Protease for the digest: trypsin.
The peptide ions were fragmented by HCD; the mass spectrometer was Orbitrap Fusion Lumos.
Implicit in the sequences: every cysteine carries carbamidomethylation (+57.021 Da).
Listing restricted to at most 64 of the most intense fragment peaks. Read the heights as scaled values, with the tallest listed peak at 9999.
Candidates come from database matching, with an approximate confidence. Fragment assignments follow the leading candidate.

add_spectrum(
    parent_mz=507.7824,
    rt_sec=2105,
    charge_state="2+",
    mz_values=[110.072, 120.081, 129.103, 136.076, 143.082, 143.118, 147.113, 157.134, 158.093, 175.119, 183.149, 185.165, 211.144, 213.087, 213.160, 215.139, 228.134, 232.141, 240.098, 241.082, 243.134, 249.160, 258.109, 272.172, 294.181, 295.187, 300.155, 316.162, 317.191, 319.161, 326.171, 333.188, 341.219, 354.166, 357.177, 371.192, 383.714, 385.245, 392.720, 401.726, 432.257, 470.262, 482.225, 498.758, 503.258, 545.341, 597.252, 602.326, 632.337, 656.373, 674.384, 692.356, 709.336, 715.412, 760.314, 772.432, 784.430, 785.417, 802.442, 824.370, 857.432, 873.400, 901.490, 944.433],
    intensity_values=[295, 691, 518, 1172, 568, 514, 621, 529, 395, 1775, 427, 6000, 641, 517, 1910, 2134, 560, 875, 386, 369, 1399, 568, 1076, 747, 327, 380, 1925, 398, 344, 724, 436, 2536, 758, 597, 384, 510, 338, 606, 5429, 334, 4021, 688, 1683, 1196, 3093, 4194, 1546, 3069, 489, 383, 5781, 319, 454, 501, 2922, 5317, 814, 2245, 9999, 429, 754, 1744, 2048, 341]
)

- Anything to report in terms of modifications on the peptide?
  No modification to report.

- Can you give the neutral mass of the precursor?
  The neutral mass is 1013.550 Da, from (m/z − 1.00728) × 2.

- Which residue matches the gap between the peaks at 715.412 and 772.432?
  The gap equals 57.020 and corresponds to glycine (G), which has a residue mass of 57.021.

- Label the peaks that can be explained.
  175.119 (y1 +R) | 317.191 (y3 +AA) | 503.258 (y5 +GE) | 602.326 (y6 +V) | 715.412 (y7 +L) | 772.432 (y8 +G) | 243.134 (b2 +LE) | 300.155 (b3 +G) | 158.093 (y1-NH3) | 215.139 (a2) | 240.098 (internal GEA-H2O) | 258.109 (internal GEA) | 357.177 (internal VGEA)

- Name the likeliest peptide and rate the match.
  LEGLVGEAAR (firm, 99%)
Likely interfering peptide: AALYDYGDK/2 at m/z 508.24, with 143.082 (b2) | 147.113 (y1) | 319.161 (y3) | 482.225 (y4) | 597.252 (y5) | 760.314 (y6) | 873.400 (y7) | 944.433 (y8)